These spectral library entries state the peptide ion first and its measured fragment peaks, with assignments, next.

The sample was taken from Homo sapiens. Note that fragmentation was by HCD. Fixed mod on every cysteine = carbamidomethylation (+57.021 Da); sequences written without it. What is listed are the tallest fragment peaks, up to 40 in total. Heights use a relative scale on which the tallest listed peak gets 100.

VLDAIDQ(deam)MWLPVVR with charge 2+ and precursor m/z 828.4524
185.165 20 a2
213.160 12 b2
228.134 6
242.150 8
286.140 16
300.155 17 int(LDA)
328.187 27 b3
371.229 13 a4
373.190 9
399.224 37 b4
413.240 6 int(LDAI)
435.203 5
444.225 7
453.281 6 y4-NH3
470.309 57 y4
484.314 9 a5
512.310 7 b5
583.393 29 y5
656.363 6
689.397 6
769.470 45 y6
774.381 39
788.473 9
789.471 11
819.014 16
886.450 10
887.456 20
900.514 28 y7
903.545 5
973.465 6
1020.447 5
1029.557 25 y8
1030.574 11
1057.568 14
1126.571 5 y9-H2O
1144.586 100 y9
1159.562 5
1257.670 30 y10
1328.711 13 y11
1443.733 28 y12
Match confidence: near certain

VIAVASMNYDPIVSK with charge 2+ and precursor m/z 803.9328
129.103 10 y1-H2O
136.076 18 Imm-Y
143.118 7 int(AV-CO)
147.113 7 y1
161.154 7
171.113 17 int(AV)
185.165 64 a2
199.181 8
213.087 8 int(DP)
213.161 64 b2
227.176 12
234.146 19 y2
284.197 100 b3
333.214 12 y3
340.262 11
341.221 9
355.234 18 int(IAVA)
355.272 14
376.150 21 int(YDP)
383.236 14
423.188 9
465.198 12
543.350 78 y5
586.657 10
778.361 12
935.484 36 y8
1026.436 17
1153.558 72 y10
1154.542 36
1224.600 77 y11
1394.707 36 y13
Match confidence: near certain

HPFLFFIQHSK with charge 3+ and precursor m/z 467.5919
110.073 39 Imm-H
120.082 100 Imm-F
217.135 12 int(PF-CO)
221.105 4
225.100 8 int(HS)
233.167 8 int(FL-CO)
234.148 9 y2
235.121 26 b2
245.131 16 int(PF)
248.116 7
249.100 9
261.162 4 int(FL)
266.127 5 int(QH)
306.679 4 y5(2+)
336.135 5
353.159 3 int(QHS)
353.198 10 y3-H2O
358.216 11 int(PFL)
364.180 31 b3-H2O
371.207 26 y3
379.212 7 int(IQH)
382.191 12 b3
464.229 7
477.264 12 b4-H2O
481.256 15 y4-H2O
482.241 21 y4-NH3
495.276 26 b4
499.267 14 y4
505.286 5 int(PFLF)
596.342 6
612.352 25 y5
614.352 8 a5
624.336 14 b5-H2O
642.345 26 b5
743.409 5
759.421 18 y6
771.404 6 b6-H2O
789.415 13 b6
906.493 7 y7
1019.576 4 y8
Match confidence: near certain

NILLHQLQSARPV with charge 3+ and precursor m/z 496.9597
110.071 22 Imm-H
120.081 11
129.102 6
141.102 13
155.118 17
166.061 7
175.119 8
183.113 17
196.144 11
197.128 10 y2-H2O
199.180 10
200.139 100 a2
214.155 8
215.139 15 y2
228.134 15 b2
233.164 9
251.150 20 int(LH)
266.124 22 int(HQ)
315.177 7 int(SAR)
364.234 22 int(LLH)
379.208 11 int(LHQ)
435.270 9
442.277 7 y4
487.258 10
492.292 11 int(LLHQ)
500.769 16
518.287 34 y9(2+)
529.309 41 y5
550.297 11
620.313 7
631.372 10 y11(2+)
640.341 10 y6-NH3
657.367 33 y6
679.339 10
733.397 14
750.378 21
770.451 48 y7
881.485 9 y8-NH3
898.509 46 y8
1035.567 11 y9
Match confidence: near certain

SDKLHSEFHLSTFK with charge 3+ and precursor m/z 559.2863
120.081 44 Imm-F
129.102 100 y1-H2O
130.086 27 y1-NH3
131.118 31
136.075 28
147.112 31 y1
175.119 16
183.149 23
225.123 14
226.118 10
233.131 11
242.149 22
251.150 17
288.202 10
294.181 13 y2
326.170 24
366.705 12 y6(2+)
426.234 12 b4-H2O
440.236 12 y7(2+)
444.244 13 b4
482.261 20 y4
491.932 10 y12(3+)
527.258 14 int(EFHL)
541.253 15 b9(2+)
554.774 13
595.345 24 y5
607.800 12 y10-H2O(2+)
612.283 17
616.805 24 y10(2+)
668.827 15
673.836 14
704.328 17
717.352 45
732.405 11 y6
833.372 33
857.493 11
961.467 15
1095.547 14 y9
1108.537 12
1223.560 12
Match confidence: near certain